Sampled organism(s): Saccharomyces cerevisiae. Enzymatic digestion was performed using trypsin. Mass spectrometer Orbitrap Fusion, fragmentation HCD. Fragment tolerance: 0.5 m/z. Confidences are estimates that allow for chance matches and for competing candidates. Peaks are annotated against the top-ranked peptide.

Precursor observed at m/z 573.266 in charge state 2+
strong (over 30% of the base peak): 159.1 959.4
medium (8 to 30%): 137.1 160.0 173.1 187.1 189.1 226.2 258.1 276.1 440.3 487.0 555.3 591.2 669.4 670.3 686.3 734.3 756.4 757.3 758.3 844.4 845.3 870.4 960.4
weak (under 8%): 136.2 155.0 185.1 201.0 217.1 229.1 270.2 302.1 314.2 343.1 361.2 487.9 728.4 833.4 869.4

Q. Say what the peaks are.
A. 137.1 -> y1-H2O | 155.0 -> y1 | 159.1 -> a2 | 187.1 -> b2 | 270.2 -> y2 | 302.1 -> b3 | 361.2 -> a4 | 440.3 -> y4 | 555.3 -> y5 | 591.2 -> b6 | 686.3 -> y6 | 757.3 -> y7 | 758.3 -> y7 isotope | 844.4 -> y8 | 959.4 -> y9 | 960.4 -> y9 isotope

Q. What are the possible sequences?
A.
#1 SVDSAMDAVDK(+8)	99%

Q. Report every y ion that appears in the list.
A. y1, y2, y4, y5, y6, y7, y8 and y9.

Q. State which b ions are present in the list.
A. b2, b3 and b6.

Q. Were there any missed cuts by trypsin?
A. None were missed.